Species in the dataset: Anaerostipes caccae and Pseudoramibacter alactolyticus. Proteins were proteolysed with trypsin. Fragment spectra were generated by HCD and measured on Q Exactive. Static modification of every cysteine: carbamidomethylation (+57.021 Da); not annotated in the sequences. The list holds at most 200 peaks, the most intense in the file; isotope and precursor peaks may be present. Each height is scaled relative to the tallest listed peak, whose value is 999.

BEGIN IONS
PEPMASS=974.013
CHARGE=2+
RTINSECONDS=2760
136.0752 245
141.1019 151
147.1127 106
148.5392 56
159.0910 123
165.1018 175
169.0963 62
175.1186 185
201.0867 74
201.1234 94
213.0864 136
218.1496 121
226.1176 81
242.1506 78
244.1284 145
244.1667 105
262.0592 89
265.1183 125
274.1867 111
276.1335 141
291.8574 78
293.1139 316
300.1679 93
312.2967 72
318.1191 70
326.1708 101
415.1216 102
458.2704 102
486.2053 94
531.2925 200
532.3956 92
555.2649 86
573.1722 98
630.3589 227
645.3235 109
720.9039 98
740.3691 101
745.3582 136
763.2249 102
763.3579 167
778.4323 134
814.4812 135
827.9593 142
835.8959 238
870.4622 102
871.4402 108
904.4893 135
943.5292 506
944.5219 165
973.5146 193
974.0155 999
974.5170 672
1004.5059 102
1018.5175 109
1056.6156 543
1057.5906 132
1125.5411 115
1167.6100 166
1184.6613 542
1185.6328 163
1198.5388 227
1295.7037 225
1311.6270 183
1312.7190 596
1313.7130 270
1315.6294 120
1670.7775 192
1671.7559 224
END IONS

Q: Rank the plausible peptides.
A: YEVDKQQIEAIVQEVR - very strong, 99%

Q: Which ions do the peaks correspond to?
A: 974.0155 -> precursor++; 974.5170 -> precursor++ M+1; 1312.7190 -> y11; 1056.6156 -> y9; 1184.6613 -> y10; 943.5292 -> y8; 293.1139 -> b2; 1313.7130 -> y11 M+1; 136.0752 -> immonium Y; 630.3589 -> y5; 1295.7037 -> y11-NH3; 531.2925 -> y4; 175.1186 -> y1; 763.3579 -> b6; 244.1284 -> int. DK; 827.9593 -> y14++; 745.3582 -> b6-H2O; 814.4812 -> y7; 778.4323 -> y13++; 265.1183 -> a2; 274.1867 -> y2; 1004.5059 -> b8; 720.9039 -> y12++; 242.1506 -> int. QI; 201.0867 -> int. EA

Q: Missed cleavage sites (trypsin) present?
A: Yes; the enzyme missed 1, after K5.

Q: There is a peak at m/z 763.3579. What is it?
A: The ion at m/z 763.3579 is b6, corresponding to the first 6 residues (YEVDKQ), charge 1+.

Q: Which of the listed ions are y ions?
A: y1, y2, y4, y5, y7, y8, y9, y10, y11, y12, y13 and y14.

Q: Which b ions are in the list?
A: b2, b6 and b8.